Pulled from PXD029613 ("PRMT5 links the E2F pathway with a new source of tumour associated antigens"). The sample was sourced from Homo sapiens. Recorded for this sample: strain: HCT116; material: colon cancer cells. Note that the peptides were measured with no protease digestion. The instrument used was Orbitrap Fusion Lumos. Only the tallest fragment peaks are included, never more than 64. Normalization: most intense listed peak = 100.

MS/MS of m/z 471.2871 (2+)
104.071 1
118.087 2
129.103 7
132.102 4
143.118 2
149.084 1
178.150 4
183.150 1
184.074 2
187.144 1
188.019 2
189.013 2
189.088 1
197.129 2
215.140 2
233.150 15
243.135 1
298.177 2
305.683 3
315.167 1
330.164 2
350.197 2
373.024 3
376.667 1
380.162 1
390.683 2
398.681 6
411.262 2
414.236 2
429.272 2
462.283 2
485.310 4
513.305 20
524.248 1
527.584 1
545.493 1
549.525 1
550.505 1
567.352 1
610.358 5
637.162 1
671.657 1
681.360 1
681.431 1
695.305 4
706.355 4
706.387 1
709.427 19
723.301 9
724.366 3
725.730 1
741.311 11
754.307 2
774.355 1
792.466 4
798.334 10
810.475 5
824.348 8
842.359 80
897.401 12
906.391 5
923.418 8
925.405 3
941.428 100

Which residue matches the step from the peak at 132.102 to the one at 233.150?
Delta = 101.048; match: threonine (T) (residue mass 101.048).

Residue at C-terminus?
Leucine or isoleucine, symbol L/I.

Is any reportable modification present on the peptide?
No reportable modification.

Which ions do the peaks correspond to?
132.102: y1; 233.150: y2; 429.272: y4; 315.167: b3; 414.236: b4; 513.305: b5; 610.358: b6; 305.683: b6++; 709.427: b7; 810.475: b8; 215.140: y2-H2O; 411.262: y4-H2O; 792.466: b8-H2O; 485.310: a5; 681.431: a7; 462.283: prec-H2O++; 298.177: PVT internal

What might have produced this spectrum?
KADVVPVTL (0.99)

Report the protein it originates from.
Claspin (CLSPN, Q9HAW4), residues 569 to 577.

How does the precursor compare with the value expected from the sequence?
That is an error of +0.3 ppm, since the calculated m/z is 471.2869.